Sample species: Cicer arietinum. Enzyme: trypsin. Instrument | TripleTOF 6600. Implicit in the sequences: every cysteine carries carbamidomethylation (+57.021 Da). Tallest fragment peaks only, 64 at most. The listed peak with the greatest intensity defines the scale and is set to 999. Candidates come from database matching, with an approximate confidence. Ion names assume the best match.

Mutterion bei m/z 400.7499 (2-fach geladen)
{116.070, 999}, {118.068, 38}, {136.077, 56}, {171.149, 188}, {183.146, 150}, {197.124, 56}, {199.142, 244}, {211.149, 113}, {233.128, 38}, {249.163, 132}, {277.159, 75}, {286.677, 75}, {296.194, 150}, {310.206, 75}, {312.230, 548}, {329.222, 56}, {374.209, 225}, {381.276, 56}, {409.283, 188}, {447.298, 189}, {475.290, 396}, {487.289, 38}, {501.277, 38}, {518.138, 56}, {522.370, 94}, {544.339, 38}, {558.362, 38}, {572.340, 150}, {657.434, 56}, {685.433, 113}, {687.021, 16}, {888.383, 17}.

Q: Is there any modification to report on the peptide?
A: No, none.

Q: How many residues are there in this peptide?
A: It has 7 residues.

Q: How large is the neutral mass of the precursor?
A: Neutral mass = 2 × (m/z − 1.00728) = 799.485 Da.

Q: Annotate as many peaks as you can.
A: [(116.070, "y(1)"), (199.142, "b(2)"), (312.230, "b(3)"), (475.290, "b(4)"), (572.340, "b(5)"), (685.433, "b(6)"), (171.149, "a(2)"), (447.298, "a(4)"), (657.434, "a(6)"), (374.209, "int. IYP"), (487.289, "int. IYPI"), (136.077, "immonium Y")]

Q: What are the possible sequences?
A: VVIYPIP (95%)

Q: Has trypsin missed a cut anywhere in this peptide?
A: It has none.

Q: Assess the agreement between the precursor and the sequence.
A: Taking 400.7495 as the calculated m/z, the error equals +1.1 ppm.

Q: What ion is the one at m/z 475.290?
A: The ion observed at m/z 475.290 is b(4). It represents the first 4 residues (VVIY), charge 1+.

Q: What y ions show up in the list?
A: y1.